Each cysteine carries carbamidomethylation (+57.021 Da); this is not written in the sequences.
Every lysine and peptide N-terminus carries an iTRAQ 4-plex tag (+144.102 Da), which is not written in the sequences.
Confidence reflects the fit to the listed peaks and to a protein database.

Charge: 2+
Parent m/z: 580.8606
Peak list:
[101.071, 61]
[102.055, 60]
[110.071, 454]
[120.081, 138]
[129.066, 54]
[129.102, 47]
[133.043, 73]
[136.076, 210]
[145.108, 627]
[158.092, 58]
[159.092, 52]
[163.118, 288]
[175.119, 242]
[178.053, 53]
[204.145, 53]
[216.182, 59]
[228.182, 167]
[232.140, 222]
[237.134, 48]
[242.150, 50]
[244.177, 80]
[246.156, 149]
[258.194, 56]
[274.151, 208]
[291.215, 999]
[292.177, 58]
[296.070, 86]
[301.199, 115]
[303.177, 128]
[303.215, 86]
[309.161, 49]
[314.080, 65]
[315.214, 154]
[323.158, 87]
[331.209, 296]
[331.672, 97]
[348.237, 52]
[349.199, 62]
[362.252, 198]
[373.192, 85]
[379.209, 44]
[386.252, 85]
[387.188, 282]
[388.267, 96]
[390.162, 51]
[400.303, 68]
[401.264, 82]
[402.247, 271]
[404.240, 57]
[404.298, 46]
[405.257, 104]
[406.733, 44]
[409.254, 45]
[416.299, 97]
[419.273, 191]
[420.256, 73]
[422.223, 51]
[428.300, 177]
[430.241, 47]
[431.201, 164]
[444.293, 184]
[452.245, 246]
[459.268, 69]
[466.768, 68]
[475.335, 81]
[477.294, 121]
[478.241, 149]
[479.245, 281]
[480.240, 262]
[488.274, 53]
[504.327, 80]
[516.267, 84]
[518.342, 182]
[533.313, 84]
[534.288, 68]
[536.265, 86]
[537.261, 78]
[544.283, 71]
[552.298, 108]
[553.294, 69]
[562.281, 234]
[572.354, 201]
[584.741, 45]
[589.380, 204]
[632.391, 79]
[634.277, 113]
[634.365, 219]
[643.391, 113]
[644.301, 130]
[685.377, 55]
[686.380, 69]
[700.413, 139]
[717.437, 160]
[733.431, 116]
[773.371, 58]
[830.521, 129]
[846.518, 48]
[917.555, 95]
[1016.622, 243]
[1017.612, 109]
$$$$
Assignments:
* 291.215 = y1
* 419.273 = y2
* 518.342 = y3
* 589.380 = y4
* 717.437 = y5
* 830.521 = y6
* 232.140 = b1
* 331.209 = b2
* 444.293 = b3
* 572.354 = b4
* 643.391 = b5
* 401.264 = y2-H2O
* 402.247 = y2-NH3
* 700.413 = y5-NH3
* 204.145 = a1
* 303.215 = a2
* 416.299 = a3
* 101.071 = Imm-Q
* 145.108 = whole tag
Peptide: SVIQAVQK [good]; SVLQAVQK [speculative]
Formula: C46[13C]6H93N13[15N]2O14
Monoisotopic mass: 1159.7168 Da
Intensity explained: 33%
Precursor neutral mass: 1159.707 Da

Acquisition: The biological material was derived from Mus musculus. Conditions of this sample: material: sperm; itraq mix: Cmtm4 knockout and wild type. The peptides come from proteins digested with trypsin. Measured on Q Exactive.